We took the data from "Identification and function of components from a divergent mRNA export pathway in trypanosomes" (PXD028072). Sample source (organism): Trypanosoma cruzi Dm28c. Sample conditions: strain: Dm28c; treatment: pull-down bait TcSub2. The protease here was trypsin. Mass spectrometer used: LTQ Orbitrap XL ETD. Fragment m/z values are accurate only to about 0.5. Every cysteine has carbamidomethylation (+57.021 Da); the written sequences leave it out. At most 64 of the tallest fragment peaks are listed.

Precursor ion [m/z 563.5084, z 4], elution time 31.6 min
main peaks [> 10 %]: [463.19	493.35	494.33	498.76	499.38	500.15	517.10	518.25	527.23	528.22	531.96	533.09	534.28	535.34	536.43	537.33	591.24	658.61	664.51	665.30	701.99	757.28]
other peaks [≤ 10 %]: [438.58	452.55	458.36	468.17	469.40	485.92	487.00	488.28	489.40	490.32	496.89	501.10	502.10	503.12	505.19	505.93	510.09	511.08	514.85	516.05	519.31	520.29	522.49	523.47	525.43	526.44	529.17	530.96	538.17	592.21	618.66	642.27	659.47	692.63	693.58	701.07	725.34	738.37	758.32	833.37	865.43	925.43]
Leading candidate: FLHEDDSKRPCQFGAQCR, 99%
Monoisotopic mass: 2250.0059 Da
Mass error: -0.6 ppm
Intensity explained: 29%
Measured neutral mass: 2250.004 Da
Ions assigned:
ion	m/z
y3	463.19
b4	527.23
y4	534.28
y5	591.24
y5 iso1	592.21
b5	642.27
y16+++	664.51
y6	738.37
b6 or b12++	757.28